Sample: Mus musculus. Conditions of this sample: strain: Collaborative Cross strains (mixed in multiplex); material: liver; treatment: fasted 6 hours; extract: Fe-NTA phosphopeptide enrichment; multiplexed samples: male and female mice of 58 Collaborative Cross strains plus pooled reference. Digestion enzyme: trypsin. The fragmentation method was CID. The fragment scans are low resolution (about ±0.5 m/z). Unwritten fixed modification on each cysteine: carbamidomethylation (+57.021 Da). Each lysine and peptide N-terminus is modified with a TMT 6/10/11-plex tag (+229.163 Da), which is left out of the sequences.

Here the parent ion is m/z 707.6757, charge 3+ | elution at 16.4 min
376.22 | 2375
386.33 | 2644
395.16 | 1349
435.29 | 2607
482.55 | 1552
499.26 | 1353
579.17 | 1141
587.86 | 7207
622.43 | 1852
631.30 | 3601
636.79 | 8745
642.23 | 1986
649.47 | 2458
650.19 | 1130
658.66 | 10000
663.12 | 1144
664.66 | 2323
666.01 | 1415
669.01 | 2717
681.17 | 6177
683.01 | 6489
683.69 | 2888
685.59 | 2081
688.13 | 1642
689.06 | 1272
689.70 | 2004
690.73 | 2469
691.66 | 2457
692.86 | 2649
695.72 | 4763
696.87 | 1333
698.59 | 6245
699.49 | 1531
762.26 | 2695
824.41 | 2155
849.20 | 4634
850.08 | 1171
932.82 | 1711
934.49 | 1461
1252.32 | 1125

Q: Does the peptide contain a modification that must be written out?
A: Yes, specifically phosphorylation on S2.

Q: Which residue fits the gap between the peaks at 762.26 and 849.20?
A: Subtraction gives 86.94, which matches the residue mass of serine (S) (87.03).

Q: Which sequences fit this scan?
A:
#1 KS(ph)DGACDSPSSDK [secure, 98%]

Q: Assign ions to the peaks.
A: y1 (376.22), b3-H3PO4++ (386.33), b3++ (435.29), y7++ (482.55), b5++ (499.26), b6++ (579.17), b7-H3PO4++ (587.86), b8-H3PO4++ (631.30), b7++ (636.79), y5 (762.26), b12-H3PO4++ (824.41), y6 (849.20), y6 iso1 (850.08), y10 (1252.32)